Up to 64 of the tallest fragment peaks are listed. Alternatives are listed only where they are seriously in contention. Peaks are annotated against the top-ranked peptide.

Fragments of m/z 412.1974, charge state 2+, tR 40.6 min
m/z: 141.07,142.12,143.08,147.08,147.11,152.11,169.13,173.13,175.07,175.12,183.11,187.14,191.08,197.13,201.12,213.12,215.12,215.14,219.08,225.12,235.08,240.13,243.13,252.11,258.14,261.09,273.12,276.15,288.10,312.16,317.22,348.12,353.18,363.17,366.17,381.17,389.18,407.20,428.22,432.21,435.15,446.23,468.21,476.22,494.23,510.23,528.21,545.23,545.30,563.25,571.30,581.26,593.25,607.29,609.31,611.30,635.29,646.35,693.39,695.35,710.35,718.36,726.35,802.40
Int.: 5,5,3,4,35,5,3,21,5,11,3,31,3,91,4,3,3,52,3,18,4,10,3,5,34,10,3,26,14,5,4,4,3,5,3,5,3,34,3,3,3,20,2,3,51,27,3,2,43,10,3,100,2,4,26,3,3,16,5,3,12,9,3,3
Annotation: y1 +K = 147.11; y2 +E = 276.15; y3 +M = 407.20; y4 +S = 494.23; y5 +S = 581.26; b2 +EL = 243.13; y2-H2O = 258.14; y3-H2O = 389.18; y4-H2O = 476.22; y5-H2O = 563.25; b2-H2O = 225.12; b3-H2O = 312.16; a2 = 215.14; int SS-CO = 147.08; int LS-CO = 173.13; int SS = 175.07; int LS-H2O = 183.11; int SM-CO = 191.08; int LS = 201.12; int SM = 219.08; int ME = 261.09; int SME = 348.12; int SSME = 435.15
Potential peptides:
1. ELSSMEK (prob. 99%)
PTMs: none
Molecular formula: C33H58N8O14S
Precursor error: +1.1 ppm
Organism: Bdellovibrio bacteriovorus
Observed mass: 822.380 Da

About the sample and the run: Experimental condition: organism: Bdellovibrio bacteriovorus; material: cells; extract: whole cell extract; method: Q Exactive, HCD, 120 min gradient. Protein digestion was performed with trypsin. Peptides were fragmented with HCD.